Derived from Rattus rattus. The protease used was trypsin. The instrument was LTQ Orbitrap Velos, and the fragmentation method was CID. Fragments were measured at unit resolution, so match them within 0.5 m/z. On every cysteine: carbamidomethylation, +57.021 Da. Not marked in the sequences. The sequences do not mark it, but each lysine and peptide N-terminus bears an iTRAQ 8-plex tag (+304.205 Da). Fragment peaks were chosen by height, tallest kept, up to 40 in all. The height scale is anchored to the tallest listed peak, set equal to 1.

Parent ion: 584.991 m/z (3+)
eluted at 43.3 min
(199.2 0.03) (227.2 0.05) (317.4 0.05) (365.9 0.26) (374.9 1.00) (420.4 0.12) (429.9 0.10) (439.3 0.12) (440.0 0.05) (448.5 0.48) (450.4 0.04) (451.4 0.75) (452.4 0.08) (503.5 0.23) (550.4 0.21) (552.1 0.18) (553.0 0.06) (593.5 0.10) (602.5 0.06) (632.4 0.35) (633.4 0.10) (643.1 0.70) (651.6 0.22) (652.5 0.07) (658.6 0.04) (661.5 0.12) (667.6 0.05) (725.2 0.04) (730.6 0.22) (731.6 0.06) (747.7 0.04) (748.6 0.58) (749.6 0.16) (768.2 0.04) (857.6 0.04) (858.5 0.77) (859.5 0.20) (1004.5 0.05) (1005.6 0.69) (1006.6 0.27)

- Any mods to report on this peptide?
  Modifications to report: none.

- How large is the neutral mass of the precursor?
  The expression (m/z − 1.00728) × 3 evaluates to 1751.951 Da.

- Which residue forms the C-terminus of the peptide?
  K (lysine).

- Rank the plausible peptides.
  DPDPEFPTVK, 99%

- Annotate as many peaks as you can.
  451.4 y(1), 550.4 y(2), 651.6 y(3), 748.6 y(4), 374.9 y(4)++, 448.5 y(5)++, 667.6 y(9)++, 420.4 b(1), 632.4 b(3), 858.5 b(5), 429.9 b(5)++, 1005.6 b(6), 503.5 b(6)++, 552.1 b(7)++, 602.5 b(8)++, 730.6 y(4)-H2O, 439.3 y(5)-H2O++, 658.6 y(9)-H2O++, 593.5 b(8)-H2O++, 643.1 b(9)-H2O++, 452.4 y(1) isotope, 633.4 b(3) isotope, 652.5 y(3) isotope, 749.6 y(4) isotope, 859.5 b(5) isotope, 1006.6 b(6) isotope

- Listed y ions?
  y1, y2, y3, y4, y5 and y9.

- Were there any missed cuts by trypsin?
  None present.

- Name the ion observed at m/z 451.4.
  The ion y(1) accounts for m/z 451.4: the last residue (K), charge 1+.